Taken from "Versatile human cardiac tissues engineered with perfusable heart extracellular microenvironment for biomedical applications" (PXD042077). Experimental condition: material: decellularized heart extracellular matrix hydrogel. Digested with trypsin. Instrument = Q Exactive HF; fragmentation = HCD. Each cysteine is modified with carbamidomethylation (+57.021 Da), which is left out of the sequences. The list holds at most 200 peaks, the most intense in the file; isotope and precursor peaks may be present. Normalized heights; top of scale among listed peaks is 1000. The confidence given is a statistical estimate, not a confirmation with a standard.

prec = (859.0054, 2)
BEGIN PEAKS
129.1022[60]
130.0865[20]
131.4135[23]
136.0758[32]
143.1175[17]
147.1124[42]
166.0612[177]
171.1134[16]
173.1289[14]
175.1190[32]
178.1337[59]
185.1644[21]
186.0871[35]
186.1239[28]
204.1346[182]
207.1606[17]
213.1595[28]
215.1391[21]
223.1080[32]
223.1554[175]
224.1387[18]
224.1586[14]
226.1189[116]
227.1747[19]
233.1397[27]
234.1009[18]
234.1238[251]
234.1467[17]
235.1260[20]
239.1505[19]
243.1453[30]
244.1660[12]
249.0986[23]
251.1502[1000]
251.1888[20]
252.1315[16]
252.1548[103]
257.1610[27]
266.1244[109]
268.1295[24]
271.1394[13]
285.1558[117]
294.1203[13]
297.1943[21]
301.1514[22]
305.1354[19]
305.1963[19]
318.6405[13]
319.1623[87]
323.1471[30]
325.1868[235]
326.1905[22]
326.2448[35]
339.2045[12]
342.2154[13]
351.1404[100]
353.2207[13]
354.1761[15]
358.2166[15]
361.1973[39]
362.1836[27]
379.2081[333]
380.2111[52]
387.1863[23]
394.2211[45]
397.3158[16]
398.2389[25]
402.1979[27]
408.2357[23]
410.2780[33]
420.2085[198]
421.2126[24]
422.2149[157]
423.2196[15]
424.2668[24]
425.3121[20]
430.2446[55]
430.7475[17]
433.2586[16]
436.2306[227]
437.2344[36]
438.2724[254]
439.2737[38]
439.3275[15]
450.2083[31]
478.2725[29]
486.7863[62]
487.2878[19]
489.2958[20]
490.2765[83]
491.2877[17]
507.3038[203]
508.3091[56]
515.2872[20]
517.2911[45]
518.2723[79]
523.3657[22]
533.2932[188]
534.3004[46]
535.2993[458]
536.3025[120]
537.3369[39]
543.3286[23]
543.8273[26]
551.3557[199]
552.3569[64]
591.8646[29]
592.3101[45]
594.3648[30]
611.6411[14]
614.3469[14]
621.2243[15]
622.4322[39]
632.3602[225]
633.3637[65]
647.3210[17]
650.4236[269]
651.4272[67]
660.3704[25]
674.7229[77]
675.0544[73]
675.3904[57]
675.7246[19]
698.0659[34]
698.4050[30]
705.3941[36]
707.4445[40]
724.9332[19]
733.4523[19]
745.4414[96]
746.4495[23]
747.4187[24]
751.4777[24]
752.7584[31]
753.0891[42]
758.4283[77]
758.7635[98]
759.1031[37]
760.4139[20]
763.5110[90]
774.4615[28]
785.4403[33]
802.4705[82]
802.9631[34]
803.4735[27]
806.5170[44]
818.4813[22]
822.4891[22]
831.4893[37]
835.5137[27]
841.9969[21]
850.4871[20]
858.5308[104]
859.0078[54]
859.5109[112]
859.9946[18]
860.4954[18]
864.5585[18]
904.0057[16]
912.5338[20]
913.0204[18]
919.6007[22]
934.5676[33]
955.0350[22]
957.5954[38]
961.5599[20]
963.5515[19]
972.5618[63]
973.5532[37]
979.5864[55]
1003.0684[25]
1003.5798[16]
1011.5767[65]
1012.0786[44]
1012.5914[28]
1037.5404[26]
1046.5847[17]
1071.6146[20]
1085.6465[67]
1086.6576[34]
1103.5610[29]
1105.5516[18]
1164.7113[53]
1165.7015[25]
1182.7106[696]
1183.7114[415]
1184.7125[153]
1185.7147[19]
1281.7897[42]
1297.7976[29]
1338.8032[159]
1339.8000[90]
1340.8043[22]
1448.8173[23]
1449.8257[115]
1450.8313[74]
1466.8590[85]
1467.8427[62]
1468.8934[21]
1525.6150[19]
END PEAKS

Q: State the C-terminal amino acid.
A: Lysine [K].

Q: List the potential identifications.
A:
1. LHQGVPQVLIVITDGK [0.99]

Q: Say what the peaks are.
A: 129.1022: y1-H2O; 130.0865: y1-NH3; 147.1124: y1; 185.1644: int(VL-CO); 186.0871: int(QG); 186.1239: y2-H2O; 204.1346: y2; 213.1595: int(VL); 215.1391: int(IT); 223.1554: a2; 224.1586: a2 isotope; 226.1189: int(PQ); 227.1747: int(LI); 233.1397: b2-H2O; 251.1502: b2; 252.1548: b2 isotope; 266.1244: int(HQ); 285.1558: int(QGV); 301.1514: y3-H2O; 319.1623: y3; 323.1471: int(HQG); 325.1868: int(VPQ); 326.1905: int(VPQ) isotope; 326.2448: int(VLI); 361.1973: b3-H2O; 362.1836: b3-NH3; 379.2081: b3; 380.2111: b3 isotope; 387.1863: int(ITDG); 402.1979: y4-H2O; 408.2357: a4; 420.2085: y4; 421.2126: y4 isotope; 422.2149: int(HQGV); 423.2196: int(HQGV) isotope; 425.3121: int(VLIV); 430.2446: b8^2+; 430.7475: b8^2+ isotope; 436.2306: b4; 437.2344: b4 isotope; 438.2724: int(PQVL); 439.2737: int(PQVL) isotope; 439.3275: int(LIVI); 478.2725: b9-NH3^2+; 486.7863: b9^2+; 487.2878: b9^2+ isotope; 507.3038: a5; 508.3091: a5 isotope; 515.2872: y5-H2O; 517.2911: b5-H2O; 518.2723: b5-NH3; 533.2932: y5; 534.3004: y5 isotope; 535.2993: b5; 536.3025: b5 isotope; 543.3286: b10^2+; 543.8273: b10^2+ isotope; 551.3557: int(PQVLI); 552.3569: int(PQVLI) isotope; 591.8646: y11^2+; 614.3469: b6-H2O; 632.3602: b6; 633.3637: b6 isotope; 650.4236: int(PQVLIV); 651.4272: int(PQVLIV) isotope; 724.9332: y14-H2O^2+; 745.4414: y7; 746.4495: y7 isotope; 760.4139: b7; 802.4705: y15^2+; 850.4871: precursor-NH3^2+; 859.0078: precursor^2+; 957.5954: y9; 972.5618: b9; 1085.6465: b10; 1086.6576: b10 isotope; 1164.7113: y11-H2O; 1182.7106: y11; 1183.7114: y11 isotope; 1184.7125: y11 2nd isotope; 1185.7147: y11 3rd isotope; 1281.7897: y12; 1297.7976: b12; 1338.8032: y13; 1339.8000: y13 isotope; 1340.8043: y13 2nd isotope; 1449.8257: y14-NH3; 1450.8313: y14-NH3 isotope; 1466.8590: y14

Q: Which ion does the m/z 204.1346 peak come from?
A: m/z 204.1346 represents y2, namely the last 2 residues (GK), charge 1+.

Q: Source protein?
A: Collagen type VI alpha 6 chain (COL6A6, A0A4X1UYQ5), residues 905 to 920 (other genes whose proteins hold it: 8).

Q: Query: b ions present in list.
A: b2, b3, b4, b5, b6, b7, b8, b9, b10 and b12.

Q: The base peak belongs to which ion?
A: The peak at m/z 251.1502 comes from b2, that is, the first 2 residues (LH), charge 1+.